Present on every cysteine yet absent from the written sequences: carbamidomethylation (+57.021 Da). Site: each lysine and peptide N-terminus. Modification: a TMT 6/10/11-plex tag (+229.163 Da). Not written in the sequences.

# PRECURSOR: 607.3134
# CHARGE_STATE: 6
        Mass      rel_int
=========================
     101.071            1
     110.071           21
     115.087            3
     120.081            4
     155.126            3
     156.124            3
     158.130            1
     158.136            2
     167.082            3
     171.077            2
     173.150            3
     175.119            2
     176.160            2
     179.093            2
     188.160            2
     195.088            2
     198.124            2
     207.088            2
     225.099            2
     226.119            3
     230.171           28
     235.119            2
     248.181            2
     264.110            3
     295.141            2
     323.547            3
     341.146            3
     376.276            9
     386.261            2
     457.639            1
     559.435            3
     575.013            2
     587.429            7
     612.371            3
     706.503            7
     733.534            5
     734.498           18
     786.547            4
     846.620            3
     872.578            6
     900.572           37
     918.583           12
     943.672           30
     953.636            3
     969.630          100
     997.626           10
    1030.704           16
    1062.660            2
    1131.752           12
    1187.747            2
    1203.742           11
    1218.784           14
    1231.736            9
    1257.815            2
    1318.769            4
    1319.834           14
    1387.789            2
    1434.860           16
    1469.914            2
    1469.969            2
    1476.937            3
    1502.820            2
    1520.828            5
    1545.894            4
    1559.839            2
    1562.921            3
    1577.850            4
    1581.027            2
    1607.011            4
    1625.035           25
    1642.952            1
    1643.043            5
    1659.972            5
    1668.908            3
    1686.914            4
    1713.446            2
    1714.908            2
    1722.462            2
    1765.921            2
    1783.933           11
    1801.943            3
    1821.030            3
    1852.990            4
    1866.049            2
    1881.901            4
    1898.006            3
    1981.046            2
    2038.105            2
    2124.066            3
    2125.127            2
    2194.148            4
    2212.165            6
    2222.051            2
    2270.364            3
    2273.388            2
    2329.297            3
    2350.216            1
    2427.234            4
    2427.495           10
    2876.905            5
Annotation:
Q immonium 101.071
H immonium 110.071
F immonium 120.081
internal-GH 195.088
internal-PQ-CO 198.124
internal-PQ 226.119
tag ion 230.171
internal-PH 235.119
internal-PQD 341.146
y1 376.276
a1 559.435
b1 587.429
a2 706.503
y2 733.534
b2 734.498
y3 846.620
b4-H2O 900.572
b4 918.583
y4 943.672
b5-H2O 997.626
y5 1030.704
y6 1131.752
y7 1218.784
b7-H2O 1231.736
b8-H3PO4 1318.769
y8 1319.834
y9 1434.860
b10-H3PO4 1520.828
y10-NH3 1545.894
y10 1562.921
b11-H3PO4 1577.850
y11-NH3 1642.952
y11 1659.972
b12-H3PO4 1714.908
y13-H3PO4 1866.049
b13-H3PO4 1881.901
y15-H3PO4 2038.105
y16-H3PO4 2125.127
b16-H3PO4 2222.051
Potential peptides:
#1 KFPSPPHS(+79.97)SN(+0.98)GHS(+79.97)PQDTSTSPIKK (very likely)
Modified residues: phosphorylation on S8, deamidation on N10 and phosphorylation on S13 | Molecular formula: C143[13C]16H254N36[15N]4O52P2 | Calculated monoisotopic mass: 3637.8354 Da | Cleavages seen: 14 of 23 | Protein's organism: Homo sapiens

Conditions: organism=Homo sapiens. Recorded for this sample: strain: iPSC line with NKX2-1 GFP and SFTPC tdTomato reporters; material: iPSC-derived alveolar epithelial type 2 cells; genotype: doxycycline-inducible KRAS G12D in AAVS1; extract: phosphopeptide enrichment; tmt mix: doxycycline vs vehicle. The peptides come from proteins digested with trypsin. Instrument for these spectra: Q Exactive HF-X. The peak lists were processed by MaxQuant, which moves fragments of known charge to their 1+ m/z.